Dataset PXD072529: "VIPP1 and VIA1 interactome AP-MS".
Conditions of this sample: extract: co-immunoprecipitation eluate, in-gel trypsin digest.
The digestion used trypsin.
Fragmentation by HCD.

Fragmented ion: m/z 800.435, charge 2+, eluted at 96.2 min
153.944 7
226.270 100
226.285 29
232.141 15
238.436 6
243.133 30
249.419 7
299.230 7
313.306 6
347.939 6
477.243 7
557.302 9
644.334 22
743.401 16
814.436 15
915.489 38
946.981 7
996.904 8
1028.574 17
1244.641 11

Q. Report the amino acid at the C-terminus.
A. That is arginine (R).

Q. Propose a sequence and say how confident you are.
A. LELSELTAVSPLDGR (99%)

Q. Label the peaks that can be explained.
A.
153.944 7 ?
226.270 100 ?
226.285 29 ?
232.141 15 y2
238.436 6 ?
243.133 30 b2
249.419 7 ?
299.230 7 ?
313.306 6 ?
347.939 6 ?
477.243 7 ?
557.302 9 y5
644.334 22 y6
743.401 16 y7
814.436 15 y8
915.489 38 y9
946.981 7 ?
996.904 8 ?
1028.574 17 y10
1244.641 11 y12

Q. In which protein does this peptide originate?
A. Adenylosuccinate lyase (CHLRE_13g565450v5, A0A2K3CZ88, Chlamydomonas reinhardtii), residues 62 to 76.

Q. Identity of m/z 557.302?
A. Ion: y5. m/z: 557.302. Corresponds to the last 5 residues (PLDGR), charge 1+.

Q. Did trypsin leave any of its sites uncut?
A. Missed cleavages: none.

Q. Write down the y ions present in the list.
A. y2, y5, y6, y7, y8, y9, y10 and y12.